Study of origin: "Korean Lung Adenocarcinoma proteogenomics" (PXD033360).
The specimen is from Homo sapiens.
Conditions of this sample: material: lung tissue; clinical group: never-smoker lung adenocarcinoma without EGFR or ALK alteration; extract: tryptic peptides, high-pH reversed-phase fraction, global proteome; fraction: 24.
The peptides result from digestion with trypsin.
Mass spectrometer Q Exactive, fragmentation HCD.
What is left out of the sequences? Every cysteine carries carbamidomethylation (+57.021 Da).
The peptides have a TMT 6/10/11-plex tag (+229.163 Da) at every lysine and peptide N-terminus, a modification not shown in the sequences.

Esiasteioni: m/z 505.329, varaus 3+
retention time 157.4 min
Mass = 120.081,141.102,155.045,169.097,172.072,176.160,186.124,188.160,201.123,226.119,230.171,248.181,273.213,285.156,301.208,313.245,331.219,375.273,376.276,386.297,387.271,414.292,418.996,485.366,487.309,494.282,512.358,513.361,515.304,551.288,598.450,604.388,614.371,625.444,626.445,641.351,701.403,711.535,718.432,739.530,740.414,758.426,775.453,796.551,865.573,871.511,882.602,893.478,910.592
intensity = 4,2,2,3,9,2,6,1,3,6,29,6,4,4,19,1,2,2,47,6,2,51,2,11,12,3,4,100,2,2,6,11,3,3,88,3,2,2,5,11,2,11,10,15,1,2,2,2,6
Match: ALVLIGNVEK (confident)
PTMs: only the fixed ones
Formula: C64[13C]8H126N14[15N]2O18
Calculated mass: 1512.9645 Da
Matched intensity: 87%
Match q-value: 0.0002
From protein: Long-chain-fatty-acid--CoA ligase 5 (ACSL5, Q9ULC5)
Protein's organism: Homo sapiens
Order not fixed by the main ion series: V8-E9
Assigned peaks:
376.276 → y1
604.388 → y3
718.432 → y4
775.453 → y5
301.208 → b1
414.292 → b2
513.361 → b3
626.445 → b4
739.530 → b5
796.551 → b6
910.592 → b7
487.309 → y2-18
701.403 → y4-17
758.426 → y5-17
871.511 → y6-17
273.213 → a1
386.297 → a2
485.366 → a3
598.450 → a4
711.535 → a5
882.602 → a7
172.072 → internal GN
285.156 → internal IGN
230.171 → cleaved tag